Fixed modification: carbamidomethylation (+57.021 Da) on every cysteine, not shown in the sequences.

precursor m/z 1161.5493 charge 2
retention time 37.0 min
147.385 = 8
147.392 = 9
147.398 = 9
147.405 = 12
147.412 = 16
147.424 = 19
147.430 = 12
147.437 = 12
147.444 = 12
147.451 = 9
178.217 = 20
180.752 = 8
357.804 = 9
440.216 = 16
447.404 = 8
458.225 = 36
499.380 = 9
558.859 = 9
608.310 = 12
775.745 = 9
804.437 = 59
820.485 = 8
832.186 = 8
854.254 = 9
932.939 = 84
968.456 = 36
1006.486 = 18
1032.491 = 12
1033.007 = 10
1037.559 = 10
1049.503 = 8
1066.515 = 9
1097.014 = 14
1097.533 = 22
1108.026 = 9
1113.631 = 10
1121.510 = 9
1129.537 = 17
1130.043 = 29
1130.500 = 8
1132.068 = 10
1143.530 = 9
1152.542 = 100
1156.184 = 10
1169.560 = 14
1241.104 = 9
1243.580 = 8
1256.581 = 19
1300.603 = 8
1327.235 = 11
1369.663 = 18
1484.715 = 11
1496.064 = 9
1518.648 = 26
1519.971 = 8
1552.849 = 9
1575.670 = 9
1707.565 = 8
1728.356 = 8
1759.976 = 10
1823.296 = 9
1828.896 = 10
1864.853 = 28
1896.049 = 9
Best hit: EEKAPGPEDLSYSDPVAQSFR
Estimated probability: 99%
Chemical formula: C101H152N26O37 | Calculated mass: 2321.0812 Da | Precursor error: +1.2 ppm
Labelled peaks:
440.216,b_4-18
458.225,b_4
608.310,y_5
804.437,y_7
932.939,y_17^2
968.456,y_18^2
1006.486,y_9
1032.491,y_19^2
1066.515,b_10
1097.014,y_20^2
1152.542,prec-18^2
1169.560,y_10
1256.581,y_11
1369.663,y_12
1484.715,y_13
1518.648,b_14
1864.853,y_17

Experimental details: The sample: run type: standard. Fragmentation = HCD. No biological sample was used; the peptides were synthesised.